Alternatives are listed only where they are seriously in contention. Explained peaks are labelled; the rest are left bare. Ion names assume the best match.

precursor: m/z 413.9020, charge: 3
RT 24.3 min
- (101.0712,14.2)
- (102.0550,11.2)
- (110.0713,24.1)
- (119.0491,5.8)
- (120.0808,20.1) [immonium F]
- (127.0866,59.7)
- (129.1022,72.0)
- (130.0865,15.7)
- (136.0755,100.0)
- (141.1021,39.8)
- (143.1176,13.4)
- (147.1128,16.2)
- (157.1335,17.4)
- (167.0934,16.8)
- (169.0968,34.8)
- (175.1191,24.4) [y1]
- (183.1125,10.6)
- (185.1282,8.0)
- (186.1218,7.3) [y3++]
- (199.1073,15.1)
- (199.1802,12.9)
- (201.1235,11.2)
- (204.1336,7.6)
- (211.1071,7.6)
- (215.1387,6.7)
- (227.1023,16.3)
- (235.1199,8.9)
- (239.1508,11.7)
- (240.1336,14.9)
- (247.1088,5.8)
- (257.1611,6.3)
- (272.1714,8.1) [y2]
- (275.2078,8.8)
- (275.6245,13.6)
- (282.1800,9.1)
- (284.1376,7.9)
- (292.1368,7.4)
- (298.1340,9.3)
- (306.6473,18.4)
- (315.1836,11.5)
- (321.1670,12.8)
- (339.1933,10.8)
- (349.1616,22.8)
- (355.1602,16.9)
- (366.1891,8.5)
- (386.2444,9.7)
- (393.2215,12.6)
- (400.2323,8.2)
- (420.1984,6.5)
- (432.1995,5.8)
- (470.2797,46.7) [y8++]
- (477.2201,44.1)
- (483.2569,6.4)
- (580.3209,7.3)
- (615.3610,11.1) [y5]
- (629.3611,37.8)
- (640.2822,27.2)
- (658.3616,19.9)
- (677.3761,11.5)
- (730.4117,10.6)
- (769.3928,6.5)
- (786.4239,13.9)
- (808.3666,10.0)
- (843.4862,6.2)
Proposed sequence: KD[Carbamidomethyl]PARPFVPR
Certainty: long shot
Next best: K[Carbamidomethyl]DPARPFVPR - long shot

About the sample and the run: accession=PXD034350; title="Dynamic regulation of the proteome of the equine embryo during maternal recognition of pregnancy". Organism of origin: Equus caballus. Experimental condition: material: embryo (conceptus). Proteins were subjected to digestion with trypsin. Acquisition details: instrument Q Exactive HF, fragmentation HCD.